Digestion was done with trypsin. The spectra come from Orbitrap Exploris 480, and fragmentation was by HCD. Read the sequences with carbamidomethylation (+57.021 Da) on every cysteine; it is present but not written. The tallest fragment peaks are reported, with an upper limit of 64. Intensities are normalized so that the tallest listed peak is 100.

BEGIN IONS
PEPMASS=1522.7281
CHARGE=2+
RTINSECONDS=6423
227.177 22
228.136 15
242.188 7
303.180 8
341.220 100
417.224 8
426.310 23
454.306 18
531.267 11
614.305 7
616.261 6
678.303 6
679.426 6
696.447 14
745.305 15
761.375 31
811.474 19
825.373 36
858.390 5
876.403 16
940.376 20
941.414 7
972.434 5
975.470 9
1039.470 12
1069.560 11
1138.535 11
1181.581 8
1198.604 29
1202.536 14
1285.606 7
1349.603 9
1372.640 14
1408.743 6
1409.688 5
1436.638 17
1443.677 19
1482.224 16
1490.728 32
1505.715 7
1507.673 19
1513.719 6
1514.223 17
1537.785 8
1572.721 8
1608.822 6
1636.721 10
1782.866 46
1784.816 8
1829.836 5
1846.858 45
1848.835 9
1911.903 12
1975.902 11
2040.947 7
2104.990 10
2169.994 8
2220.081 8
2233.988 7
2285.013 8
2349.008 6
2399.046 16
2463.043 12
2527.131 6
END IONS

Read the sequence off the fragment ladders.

A precursor at m/z 1522.7281 with charge 2+ means a neutral mass of 3043.442 Da.

Take water plus a proton (19.018) as the start and read the y series from the C-terminus:
y2 303.180: +284.162 = a gap (could be Q + R, in either order)
y3 417.224: +114.044 = N
y4 531.267: +114.043 = N
y5 678.303: +147.036 = M(+15.99)
y6 825.373: +147.070 = F
y8 1039.470: +214.097 = a gap (could be D + V, in either order)
y9 1202.536: +163.066 = Y
y10 1349.603: +147.067 = F
y11 1436.638: +87.035 = S
y12 1507.673: +71.035 = A
y13 1636.721: +129.048 = E
y15 1846.858: +210.137 = a gap (could be L/I + P, in either order)
y16 1975.902: +129.044 = E
y18 2233.988: +258.086 = tentatively E + E
y19 2349.008: +115.020 = D
y20 2463.043: +114.035 = N
Remainder from the last y ion to MH+: 581.41 = an unresolved gap

In the b series, reading runs from the N-terminus and begins at a proton (1.007):
b2 227.177: +226.170 = tentatively L/I + L/I
b3 341.220: +114.043 = N
b4 454.306: +113.086 = L/I
b6 696.447: +242.141 = a gap (could be E + L/I, or K + N, in either order)
b7 811.474: +115.027 = D
b9 1069.560: +258.086 = tentatively E + E
b10 1198.604: +129.044 = E
b12 1408.743: +210.139 = a gap (could be L/I + P, in either order)
b13 1537.785: +129.042 = E
b14 1608.822: +71.037 = A
b ion 2220.081: +611.259 = an unresolved gap

Between the cleavages of b 454.306 and y 2463.043, by the precursor mass: 128.11 = K

Putting the steps together: [226.170]NLKND[258.086]E[210.139]EASFY[214.097]FM(+15.99)NN[284.162]. This is not a full sequence. I and L are not distinguished.

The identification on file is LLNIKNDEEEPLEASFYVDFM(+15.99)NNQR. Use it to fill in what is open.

LL accounts for the 226.170 gap (calc. 226.168).
EE accounts for the 258.086 gap (calc. 258.085).
PL accounts for the 210.139 gap (calc. 210.137).
VD accounts for the 214.097 gap (calc. 214.095).
QR accounts for the 284.162 gap (calc. 284.160).
The peptide's calculated mass is 3043.423 Da.

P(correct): 99%
Matched peaks:
m/z 303.180: y2
m/z 417.224: y3
m/z 531.267: y4
m/z 678.303: y5
m/z 825.373: y6
m/z 1039.470: y8
m/z 1202.536: y9
m/z 1349.603: y10
m/z 1436.638: y11
m/z 1507.673: y12
m/z 1636.721: y13
m/z 1846.858: y15
m/z 1975.902: y16
m/z 2233.988: y18
m/z 2349.008: y19
m/z 2463.043: y20
m/z 227.177: b2
m/z 341.220: b3
m/z 454.306: b4
m/z 696.447: b6
m/z 811.474: b7
m/z 1069.560: b9
m/z 1198.604: b10
m/z 1408.743: b12
m/z 1537.785: b13
m/z 1608.822: b14
m/z 2220.081: b19
m/z 614.305: y5-64
m/z 761.375: y6-64
m/z 876.403: y7-64
m/z 975.470: y8-64
m/z 1138.535: y9-64
m/z 1285.606: y10-64
m/z 1372.640: y11-64
m/z 1443.677: y12-64
m/z 1572.721: y13-64
m/z 1782.866: y15-64
m/z 1829.836: y15-17
m/z 1911.903: y16-64
m/z 2040.947: y17-64
m/z 2169.994: y18-64
m/z 2285.013: y19-64
m/z 2399.046: y20-64
m/z 1181.581: b10-17
m/z 426.310: a4
m/z 1490.728: precursor-64^2+
m/z 1513.719: precursor-18^2+
m/z 1514.223: precursor-17^2+
m/z 228.136: LN internal
m/z 242.188: IK internal